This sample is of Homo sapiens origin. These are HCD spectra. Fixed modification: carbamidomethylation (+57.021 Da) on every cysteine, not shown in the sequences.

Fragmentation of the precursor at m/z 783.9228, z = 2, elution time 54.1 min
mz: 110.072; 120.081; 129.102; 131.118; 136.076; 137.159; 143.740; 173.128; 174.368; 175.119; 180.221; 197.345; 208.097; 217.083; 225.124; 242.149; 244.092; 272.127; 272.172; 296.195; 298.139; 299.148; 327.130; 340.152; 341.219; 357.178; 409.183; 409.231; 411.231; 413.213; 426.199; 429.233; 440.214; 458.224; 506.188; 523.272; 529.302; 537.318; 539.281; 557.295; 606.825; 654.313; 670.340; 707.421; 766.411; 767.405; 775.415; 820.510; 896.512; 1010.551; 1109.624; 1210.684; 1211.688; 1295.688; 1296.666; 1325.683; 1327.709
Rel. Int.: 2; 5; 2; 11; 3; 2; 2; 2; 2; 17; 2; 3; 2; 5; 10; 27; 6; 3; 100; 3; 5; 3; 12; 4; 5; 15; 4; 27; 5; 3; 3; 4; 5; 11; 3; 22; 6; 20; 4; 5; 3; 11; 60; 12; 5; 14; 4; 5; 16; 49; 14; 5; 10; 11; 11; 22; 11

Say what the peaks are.
175.12 is y1 +R, 272.17 is y2 +P, 409.23 is y3 +H, 523.27 is y4 +N, 670.34 is y5 +F, 896.51 is y7 +LL, 1010.55 is y8 +N, 1109.62 is y9 +V, 1210.68 is y10 +T, 1325.68 is y11 +D, 242.15 is b2 +LQ, 357.18 is b3 +D, 458.22 is b4 +T, 557.30 is b5 +V, 1295.69 is b11, 225.12 is b2-NH3, 340.15 is b3-NH3, 440.21 is b4-H2O, 539.28 is b5-H2O, 654.31 is b6-NH3, 766.41 is b7-H2O, 767.41 is b7-NH3, 529.30 is a5, 775.42 is p-NH3(2+), 217.08 is DT internal, 244.09 is QD internal, 341.22 is NLL internal, 110.07 is immonium H, 120.08 is immonium F

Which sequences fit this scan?
LQDTVNLLFNHPR (confident)